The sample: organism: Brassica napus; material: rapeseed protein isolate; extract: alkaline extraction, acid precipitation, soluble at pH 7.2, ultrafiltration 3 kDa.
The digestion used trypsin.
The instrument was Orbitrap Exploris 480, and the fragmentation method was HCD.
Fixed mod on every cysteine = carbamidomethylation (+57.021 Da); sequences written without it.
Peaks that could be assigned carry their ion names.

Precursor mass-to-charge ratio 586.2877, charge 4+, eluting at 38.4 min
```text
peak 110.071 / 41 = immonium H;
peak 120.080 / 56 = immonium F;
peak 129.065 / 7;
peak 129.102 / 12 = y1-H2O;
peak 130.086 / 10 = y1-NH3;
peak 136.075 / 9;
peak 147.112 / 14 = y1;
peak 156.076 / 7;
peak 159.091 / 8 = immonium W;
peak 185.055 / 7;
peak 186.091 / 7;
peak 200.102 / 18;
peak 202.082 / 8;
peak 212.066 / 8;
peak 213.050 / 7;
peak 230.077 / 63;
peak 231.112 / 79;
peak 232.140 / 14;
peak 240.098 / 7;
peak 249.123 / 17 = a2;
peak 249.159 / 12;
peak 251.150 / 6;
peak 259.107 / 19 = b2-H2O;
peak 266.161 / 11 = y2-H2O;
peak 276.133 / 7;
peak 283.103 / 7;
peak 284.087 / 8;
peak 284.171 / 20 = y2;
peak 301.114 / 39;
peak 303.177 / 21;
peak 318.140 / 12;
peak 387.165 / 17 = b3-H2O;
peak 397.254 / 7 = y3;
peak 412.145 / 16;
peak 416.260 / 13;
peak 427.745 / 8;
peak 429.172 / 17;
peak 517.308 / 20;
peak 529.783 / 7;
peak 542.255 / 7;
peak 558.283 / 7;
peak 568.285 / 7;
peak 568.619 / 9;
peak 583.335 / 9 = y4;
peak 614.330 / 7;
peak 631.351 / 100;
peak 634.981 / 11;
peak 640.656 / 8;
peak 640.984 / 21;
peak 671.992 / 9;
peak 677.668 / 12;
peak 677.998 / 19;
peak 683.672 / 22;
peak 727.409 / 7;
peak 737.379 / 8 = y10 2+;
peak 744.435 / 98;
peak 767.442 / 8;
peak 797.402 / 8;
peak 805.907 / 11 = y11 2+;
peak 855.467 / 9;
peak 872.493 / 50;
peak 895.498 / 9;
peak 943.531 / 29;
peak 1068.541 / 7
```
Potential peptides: {"EFQQAQHLK[Hex]ACQQWLHK": "very weak"}
Measured neutral mass: 2341.122 Da